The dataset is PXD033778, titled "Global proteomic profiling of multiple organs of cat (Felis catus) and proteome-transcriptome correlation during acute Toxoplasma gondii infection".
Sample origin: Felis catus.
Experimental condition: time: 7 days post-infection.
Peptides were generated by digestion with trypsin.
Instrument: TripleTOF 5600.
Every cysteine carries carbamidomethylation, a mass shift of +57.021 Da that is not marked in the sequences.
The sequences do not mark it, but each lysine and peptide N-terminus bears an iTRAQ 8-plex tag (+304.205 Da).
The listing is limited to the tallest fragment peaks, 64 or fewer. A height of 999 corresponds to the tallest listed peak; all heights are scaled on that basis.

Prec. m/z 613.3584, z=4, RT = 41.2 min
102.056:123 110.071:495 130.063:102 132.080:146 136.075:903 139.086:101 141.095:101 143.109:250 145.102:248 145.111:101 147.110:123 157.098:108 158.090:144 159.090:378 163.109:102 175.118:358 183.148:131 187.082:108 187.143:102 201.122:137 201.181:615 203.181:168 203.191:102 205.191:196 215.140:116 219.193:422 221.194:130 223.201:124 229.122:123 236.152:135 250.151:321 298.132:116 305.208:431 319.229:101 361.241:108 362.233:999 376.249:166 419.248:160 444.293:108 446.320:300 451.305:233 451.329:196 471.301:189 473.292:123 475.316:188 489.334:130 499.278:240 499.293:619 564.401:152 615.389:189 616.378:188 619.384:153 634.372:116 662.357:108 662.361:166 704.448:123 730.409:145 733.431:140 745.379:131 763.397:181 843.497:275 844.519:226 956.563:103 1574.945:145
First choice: GHYTIGKEIIDLVLDR
ID confidence: high
Formula: C97[13C]14H184N28[15N]2O31
Calculated mass: 2449.4154 Da
Cleavages seen: 10 of 15
Observed mass: 2449.404 Da
Stretches of unproven order: G6-E8, L12-D15
Marked peaks: {"175.118": "y1", "615.389": "y5", "730.409": "y6", "843.497": "y7", "956.563": "y8", "1574.945": "y11", "844.519": "y12^2", "362.233": "b1", "499.293": "b2", "250.151": "b2^2", "662.357": "b3", "763.397": "b4", "158.090": "y1-NH3", "471.301": "a2", "634.372": "a3", "187.143": "int(TI-CO)", "215.140": "int(TI)", "102.056": "Imm-E", "110.071": "Imm-H", "136.075": "Imm-Y"}